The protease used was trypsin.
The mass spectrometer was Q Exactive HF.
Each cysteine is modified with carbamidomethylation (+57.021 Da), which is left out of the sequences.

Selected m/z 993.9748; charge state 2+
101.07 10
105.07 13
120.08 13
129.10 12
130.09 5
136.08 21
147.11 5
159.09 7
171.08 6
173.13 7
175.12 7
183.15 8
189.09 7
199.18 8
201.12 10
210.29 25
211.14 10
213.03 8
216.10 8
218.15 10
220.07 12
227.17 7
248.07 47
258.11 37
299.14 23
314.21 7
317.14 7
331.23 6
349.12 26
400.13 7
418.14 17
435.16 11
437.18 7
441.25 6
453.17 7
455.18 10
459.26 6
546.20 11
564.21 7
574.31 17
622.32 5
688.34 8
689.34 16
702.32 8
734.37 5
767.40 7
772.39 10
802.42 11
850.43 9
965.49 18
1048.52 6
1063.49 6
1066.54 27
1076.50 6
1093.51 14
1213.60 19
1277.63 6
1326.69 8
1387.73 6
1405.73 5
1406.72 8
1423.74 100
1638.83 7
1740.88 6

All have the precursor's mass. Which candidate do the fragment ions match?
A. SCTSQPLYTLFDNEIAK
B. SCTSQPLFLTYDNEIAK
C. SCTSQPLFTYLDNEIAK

C, i.e. SCTSQPLFTYLDNEIAK. Matching b and y ions: 12 for A, 13 for B and 15 for C.

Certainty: firm, 99%
Peak labels: 101.07 imm(Q), 120.08 imm(F), 129.10 y1-H2O, 130.09 y1-NH3, 136.08 imm(Y), 147.11 y1, 171.08 TS-H2O internal, 183.15 PL-CO internal, 189.09 TS internal, 201.12 y2-NH3, 211.14 PL internal, 216.10 SQ internal, 218.15 y2, 220.07 a2, 248.07 b2, 299.14 TSQ-H2O internal, 314.21 y3-NH3, 317.14 TSQ internal, 331.23 y3, 349.12 b3, 418.14 b4-H2O, 459.26 PLFT internal, 546.20 b5-H2O, 564.21 b5, 574.31 y5, 622.32 PLFTY internal, 689.34 y6, 767.40 y13-H2O^2, 802.42 y7, 965.49 y8, 1048.52 y9-H2O, 1066.54 y9, 1213.60 y10, 1326.69 y11, 1405.73 y12-H2O, 1406.72 y12-NH3, 1423.74 y12, 1638.83 y14